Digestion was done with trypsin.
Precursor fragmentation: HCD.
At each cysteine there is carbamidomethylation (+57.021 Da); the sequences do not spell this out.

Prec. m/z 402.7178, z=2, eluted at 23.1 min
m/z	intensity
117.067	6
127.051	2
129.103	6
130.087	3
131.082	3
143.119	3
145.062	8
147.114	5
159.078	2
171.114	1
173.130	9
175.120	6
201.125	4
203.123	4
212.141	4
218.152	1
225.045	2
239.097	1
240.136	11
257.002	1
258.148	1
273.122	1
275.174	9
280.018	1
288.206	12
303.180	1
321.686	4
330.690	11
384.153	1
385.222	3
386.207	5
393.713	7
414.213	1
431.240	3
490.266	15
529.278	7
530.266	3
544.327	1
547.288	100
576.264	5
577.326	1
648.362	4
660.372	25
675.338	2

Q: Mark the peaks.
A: y1 +K = 147.114; y2 +A = 218.152; y3 +G = 275.174; y5 +SQ = 490.266; y6 +G = 547.288; y7 +L = 660.372; y7++ = 330.690; b2 +GS = 145.062; b3 +L = 258.148; b6 +GSQ = 530.266; y1-H2O = 129.103; y1-NH3 = 130.087; y2-NH3 = 201.125; y4-H2O = 385.222; y4-NH3 = 386.207; y6-H2O = 529.278; y7-H2O++ = 321.686; b2-H2O = 127.051; b3-H2O = 240.136; a2 = 117.067; p-H2O++ = 393.713; internal-LG-CO = 143.119; internal-LG = 171.114; internal-GSQ = 273.122

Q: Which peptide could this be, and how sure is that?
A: GSLGSQGAK 0.99

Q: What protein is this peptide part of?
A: Treacle protein (TCOF1, Q13428), residues 1406 to 1414.